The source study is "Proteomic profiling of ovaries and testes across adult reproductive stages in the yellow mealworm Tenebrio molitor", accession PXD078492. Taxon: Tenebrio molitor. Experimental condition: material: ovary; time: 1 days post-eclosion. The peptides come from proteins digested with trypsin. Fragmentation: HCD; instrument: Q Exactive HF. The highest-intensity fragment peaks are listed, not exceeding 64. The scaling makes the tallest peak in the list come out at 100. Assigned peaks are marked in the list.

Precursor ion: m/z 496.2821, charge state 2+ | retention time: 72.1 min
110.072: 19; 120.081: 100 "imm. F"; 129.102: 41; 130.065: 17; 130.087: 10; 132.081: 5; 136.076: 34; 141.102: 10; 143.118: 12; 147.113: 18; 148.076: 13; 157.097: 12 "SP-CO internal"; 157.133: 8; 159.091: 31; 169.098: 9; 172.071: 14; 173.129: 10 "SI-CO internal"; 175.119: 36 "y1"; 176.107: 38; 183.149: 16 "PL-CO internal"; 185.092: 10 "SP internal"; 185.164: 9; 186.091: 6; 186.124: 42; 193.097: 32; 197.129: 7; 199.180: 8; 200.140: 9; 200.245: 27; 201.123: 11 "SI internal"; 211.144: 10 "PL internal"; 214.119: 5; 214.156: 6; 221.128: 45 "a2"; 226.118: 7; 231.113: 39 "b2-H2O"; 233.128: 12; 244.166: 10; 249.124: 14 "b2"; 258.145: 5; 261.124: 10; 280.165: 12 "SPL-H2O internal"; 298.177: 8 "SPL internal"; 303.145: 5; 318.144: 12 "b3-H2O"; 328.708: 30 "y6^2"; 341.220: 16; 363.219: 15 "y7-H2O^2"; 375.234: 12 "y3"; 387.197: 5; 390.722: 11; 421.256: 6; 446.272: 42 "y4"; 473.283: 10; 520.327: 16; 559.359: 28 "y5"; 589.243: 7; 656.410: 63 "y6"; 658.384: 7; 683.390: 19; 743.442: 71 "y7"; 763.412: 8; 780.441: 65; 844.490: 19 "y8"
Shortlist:
1) FTSPLASIR (high, 99%)
Modified residues: none
Molecular formula: C45H74N12O13
Share of listed intensity explained: 49%
Bond coverage: 7 of 8
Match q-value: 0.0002
Neutral mass: 990.550 Da